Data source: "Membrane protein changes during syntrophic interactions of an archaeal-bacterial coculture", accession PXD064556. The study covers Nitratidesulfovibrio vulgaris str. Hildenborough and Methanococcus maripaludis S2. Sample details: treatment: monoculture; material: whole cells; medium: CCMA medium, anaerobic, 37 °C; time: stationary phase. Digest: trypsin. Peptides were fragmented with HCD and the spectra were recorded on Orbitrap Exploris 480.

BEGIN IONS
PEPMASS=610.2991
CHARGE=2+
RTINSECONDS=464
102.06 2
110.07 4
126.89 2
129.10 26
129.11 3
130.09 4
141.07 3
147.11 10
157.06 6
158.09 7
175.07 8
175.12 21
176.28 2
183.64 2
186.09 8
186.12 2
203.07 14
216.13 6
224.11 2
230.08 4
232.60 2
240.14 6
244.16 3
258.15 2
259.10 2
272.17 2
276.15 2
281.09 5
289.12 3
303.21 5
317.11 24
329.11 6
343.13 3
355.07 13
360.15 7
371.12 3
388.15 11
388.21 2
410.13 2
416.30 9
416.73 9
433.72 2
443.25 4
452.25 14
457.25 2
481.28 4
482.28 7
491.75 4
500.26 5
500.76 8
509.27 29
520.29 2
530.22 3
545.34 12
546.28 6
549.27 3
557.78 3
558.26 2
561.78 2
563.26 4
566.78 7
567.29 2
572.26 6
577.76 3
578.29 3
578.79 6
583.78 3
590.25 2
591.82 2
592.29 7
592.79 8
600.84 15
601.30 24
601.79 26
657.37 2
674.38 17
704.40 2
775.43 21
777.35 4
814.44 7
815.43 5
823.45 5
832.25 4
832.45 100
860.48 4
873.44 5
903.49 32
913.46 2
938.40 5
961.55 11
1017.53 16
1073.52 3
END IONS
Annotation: 102.06 [Imm-E] | 129.11 [Imm-R] | 158.09 [y1-NH3] | 175.07 [a2] | 175.12 [y1] | 186.09 [int(NA)] | 203.07 [b2] | 230.08 [int(DN)] | 289.12 [a3] | 303.21 [y2] | 317.11 [b3] | 360.15 [a4] | 371.12 [b4-NH3] | 388.15 [b4] | 416.30 [y3] | 416.73 [y7++] | 443.25 [y8-H2O++] | 452.25 [y8++] | 500.26 [y9-H2O++] | 500.76 [y9-NH3++] | 509.27 [y9++] | 545.34 [y4] | 557.78 [y10-H2O++] | 566.78 [y10++] | 601.30 [parent-H2O++] | 601.79 [parent-NH3++] | 674.38 [y5] | 775.43 [y6] | 814.44 [y7-H2O] | 815.43 [y7-NH3] | 832.45 [y7] | 903.49 [y8] | 1017.53 [y9]
Candidate: SDNAGTEEIKR (confidence 99%)
Molecular formula: C48H82N16O21; Monoisotopic mass: 1218.5840 Da; Precursor error: -0.3 ppm; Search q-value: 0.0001; Source protein: Selenocysteine-specific elongation factor (selB, Q6LXL4); Residues: 121-131; Observed mass: 1218.584 Da; Residues the ladder does not order: none